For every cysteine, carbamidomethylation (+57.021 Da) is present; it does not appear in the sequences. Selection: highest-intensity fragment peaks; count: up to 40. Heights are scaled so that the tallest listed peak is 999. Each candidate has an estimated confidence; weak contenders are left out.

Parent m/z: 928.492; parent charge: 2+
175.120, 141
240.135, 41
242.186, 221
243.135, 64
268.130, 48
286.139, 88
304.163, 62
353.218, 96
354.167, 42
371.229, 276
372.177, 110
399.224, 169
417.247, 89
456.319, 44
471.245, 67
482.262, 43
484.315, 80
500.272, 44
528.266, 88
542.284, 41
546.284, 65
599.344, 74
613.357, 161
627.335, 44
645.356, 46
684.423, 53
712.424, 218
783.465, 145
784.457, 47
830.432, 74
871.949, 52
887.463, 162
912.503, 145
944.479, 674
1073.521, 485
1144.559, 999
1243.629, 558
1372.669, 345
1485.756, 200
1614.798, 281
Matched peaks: y1 175.12, y2 304.16, y3 417.25, y4 546.28, y5 645.36, y7 830.43, y8 887.46, y9 944.48, y10 1073.52, y11 1144.56, y12 1243.63, y13 1372.67, y14 1485.76, y15 1614.80, y16 2+ 871.95, b2 242.19, b3 371.23, b4 484.32, b5 613.36, b6 712.42, b7 783.47, b8 912.50, b11 2+ 542.28, b3-H2O 353.22, a4 456.32, int EL 243.14, int ELE-H2O 354.17, int ELE 372.18, int ELEV 471.25, int KELE 500.27
Possible identities: {"LKELEVAEGGGQVELER": "almost certain, 99%"}
Mods: none | Explained intensity: 90% | Bond coverage: 16 of 16 | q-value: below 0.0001 | Source protein: Hsp90 co-chaperone Cdc37 (Cdc37, Q63692) | Protein positions: 68-84 | Protein's organism: Rattus norvegicus

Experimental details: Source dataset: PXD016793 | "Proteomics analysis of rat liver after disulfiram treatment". The sample analysed here came from Rattus norvegicus. Recorded for this sample: strain: Sprague-Dawley; material: liver; treatment: disulfiram; dose: 100 mg/kg body weight; medium: standard diet; time: 12 weeks. Enzymatic digestion was performed using trypsin. The peptide ions were fragmented by HCD; the mass spectrometer was Q Exactive.